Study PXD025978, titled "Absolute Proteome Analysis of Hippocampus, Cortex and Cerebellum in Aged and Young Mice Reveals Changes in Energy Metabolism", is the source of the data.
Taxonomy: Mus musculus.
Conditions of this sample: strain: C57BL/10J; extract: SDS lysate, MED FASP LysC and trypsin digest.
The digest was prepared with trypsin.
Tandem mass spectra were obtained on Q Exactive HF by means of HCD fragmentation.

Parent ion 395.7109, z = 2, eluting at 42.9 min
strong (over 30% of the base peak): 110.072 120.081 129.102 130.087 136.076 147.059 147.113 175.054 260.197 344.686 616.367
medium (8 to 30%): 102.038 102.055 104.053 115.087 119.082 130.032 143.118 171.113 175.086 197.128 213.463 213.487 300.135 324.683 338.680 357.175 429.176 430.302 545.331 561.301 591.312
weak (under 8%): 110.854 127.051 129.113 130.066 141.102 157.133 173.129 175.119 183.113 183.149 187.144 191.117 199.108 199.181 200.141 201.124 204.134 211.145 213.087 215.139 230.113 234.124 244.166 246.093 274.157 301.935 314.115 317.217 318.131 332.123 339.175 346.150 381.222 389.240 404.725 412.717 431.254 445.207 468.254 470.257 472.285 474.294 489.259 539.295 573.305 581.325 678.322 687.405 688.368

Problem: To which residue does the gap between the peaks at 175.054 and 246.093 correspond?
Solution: The residue mass of alanine (A) is 71.037, which matches the gap of 71.039.

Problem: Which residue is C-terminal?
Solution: Lysine [K].

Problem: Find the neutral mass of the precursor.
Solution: Multiplying (m/z − 1.00728) by 2 gives a neutral mass of 789.407 Da.

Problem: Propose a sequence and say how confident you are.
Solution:
1) CAADLGLK: 99%

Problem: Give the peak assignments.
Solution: 147.113: y1+; 260.197: y2+; 317.217: y3+; 430.302: y4+; 545.331: y5+; 616.367: y6+; 687.405: y7+; 175.054: b2+; 246.093: b3+; 129.102: y1-H2O+; 130.087: y1-NH3+; 147.059: a2+; 357.175: internal ADLG

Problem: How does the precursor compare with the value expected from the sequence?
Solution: Taking 395.7100 as the calculated m/z, the error equals +2.2 ppm.

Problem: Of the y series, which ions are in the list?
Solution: y1, y2, y3, y4, y5, y6 and y7.

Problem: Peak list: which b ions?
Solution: b2 and b3.

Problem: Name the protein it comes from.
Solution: Adenosine 5'-monophosphoramidase HINT1 (Hint1, P70349), residues 84 to 91.